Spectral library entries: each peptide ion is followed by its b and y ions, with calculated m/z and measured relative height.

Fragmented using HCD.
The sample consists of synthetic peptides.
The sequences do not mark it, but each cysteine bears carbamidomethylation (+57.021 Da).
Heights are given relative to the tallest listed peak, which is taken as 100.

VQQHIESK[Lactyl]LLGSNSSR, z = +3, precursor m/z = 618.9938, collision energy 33
175.119	16	y1
228.134	6	b2
349.183	11	y3
463.226	6	y4
493.252	3	b4
511.767	5	b8++
550.258	12	y5
606.336	6	b5
607.279	100	y6
720.363	52	y7
735.378	13	b6
822.410	9	b7
833.448	17	y8
1022.527	20	b8
1135.611	13	b9

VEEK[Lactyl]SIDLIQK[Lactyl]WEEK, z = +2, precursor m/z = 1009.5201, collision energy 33
147.113	34	y1
229.118	63	b2
276.155	23	y2
358.161	24	b3
405.198	13	y3
558.277	19	b4
591.277	96	y4
645.309	17	b5
758.393	12	b6
791.393	74	y5
919.452	75	y6
986.504	11	b8
1032.536	47	y7
1145.620	32	y8
1260.647	100	y9
1373.731	61	y10
1460.763	81	y11

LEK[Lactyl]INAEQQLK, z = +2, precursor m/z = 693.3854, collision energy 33
147.113	97	y1
243.134	12	b2
260.197	21	y2
388.255	9	y3
443.250	66	b3
645.357	17	y5
716.394	33	y6
830.437	100	y7
943.521	63	y8
1143.637	26	y9

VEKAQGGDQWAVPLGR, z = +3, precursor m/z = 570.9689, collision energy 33
175.119	10	y1
229.118	3	b2
232.140	7	y2
271.176	1	y5++
306.695	17	y6++
442.277	3	y4
612.383	100	y6
613.330	2	b6
740.383	1	b14++
741.894	1	y14++

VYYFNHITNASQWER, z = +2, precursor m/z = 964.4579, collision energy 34
175.119	19	y1
263.139	41	b2
304.162	3	y2
426.202	17	b3
490.241	5	y3
573.271	2	b4
612.296	2	b10++
618.299	3	y4
621.305	10	y10++
678.326	7	y11++
687.314	3	b5
705.331	12	y5
751.860	4	y12++
776.369	13	y6
824.373	16	b6
833.392	9	y13++
890.411	20	y7
914.924	2	y14++
937.457	6	b7
991.459	100	y8
1038.504	2	b8
1104.543	61	y9
1223.584	4	b10
1241.602	35	y10
1355.645	29	y11
1502.714	14	y12
1665.777	6	y13

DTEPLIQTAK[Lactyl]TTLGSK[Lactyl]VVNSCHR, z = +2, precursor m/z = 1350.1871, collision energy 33
175.119	100	y1
312.178	35	y2
346.124	31	b3
443.177	78	b4
556.261	87	b5
669.345	71	b6
969.489	24	b9
1215.590	68	y10

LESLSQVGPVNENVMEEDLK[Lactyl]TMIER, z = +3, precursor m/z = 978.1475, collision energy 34
175.119	100	y1
243.134	20	b2
304.162	20	y2
330.166	67	b3
417.246	14	y3
443.250	18	b4
539.284	17	y8++
548.286	21	y4
649.334	43	y5
814.430	12	b8
849.450	38	y6
1077.561	27	y8
1206.604	24	y9
1253.637	13	b12
1335.646	32	y10
1466.687	38	y11

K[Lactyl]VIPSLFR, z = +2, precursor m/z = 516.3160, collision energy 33
175.119	13	y1
300.192	34	b2
310.182	6	y5++
322.187	2	y2
366.724	2	y6++
413.276	6	b3
522.303	3	y4
619.356	100	y5
732.440	59	y6
831.509	14	y7

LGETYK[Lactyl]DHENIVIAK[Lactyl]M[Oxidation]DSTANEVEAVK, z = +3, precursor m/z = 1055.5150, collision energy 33
147.113	53	y1
246.181	22	y2
300.155	22	b3
317.218	45	y3
446.261	49	y4
630.281	58	b10++
674.372	24	y6
686.823	55	b11++
788.415	37	y7
859.452	30	y8
960.500	47	y9
1016.468	30	b8
1047.532	37	y10
1145.511	31	b9
1162.559	84	y11
1259.554	100	b10
1309.594	45	y12
1310.608	25	b22++
1372.638	74	b11
1471.706	91	b12
1580.747	25	y14
1584.790	35	b13
1655.828	29	b14

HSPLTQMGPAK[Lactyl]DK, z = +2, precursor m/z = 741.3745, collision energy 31
147.113	22	y1
225.098	100	b2
262.140	17	y2
398.195	1	b7++
435.235	7	b4
462.256	11	y3
533.293	2	y4
629.329	8	y11++
630.346	7	y5
664.341	4	b6
687.367	18	y6
795.382	4	b7
818.408	4	y7
852.403	1	b8
946.466	1	y8
949.456	3	b9
1047.514	15	y9
1160.598	4	y10
1257.651	22	y11
1335.636	2	b12
1344.683	10	y12

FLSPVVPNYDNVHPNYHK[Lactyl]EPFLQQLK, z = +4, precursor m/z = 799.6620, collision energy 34
147.113	20	y1
260.197	12	y2
261.160	85	b2
348.192	28	b3
388.255	15	y3
437.263	9	y7++
516.314	19	y4
544.313	5	b5
629.398	17	y5
643.381	3	b6
670.372	6	y10++
751.904	5	y11++
776.466	6	y6
781.390	5	y18+++
808.925	3	y12++
819.405	9	y19+++
851.756	62	y20+++
857.452	53	y13++
873.519	100	y7
884.778	14	y21+++
925.981	20	y14++
975.515	7	y15++
1002.562	29	y8
1032.537	15	y16++
1090.050	16	y17++
1132.567	3	b10
1171.582	24	y18++
1202.678	17	y9
1228.603	20	y19++
1277.130	87	y20++
1326.664	12	y21++
1339.737	7	y10
1502.800	6	y11
1616.843	4	y12
1713.896	39	y13
1850.955	5	y14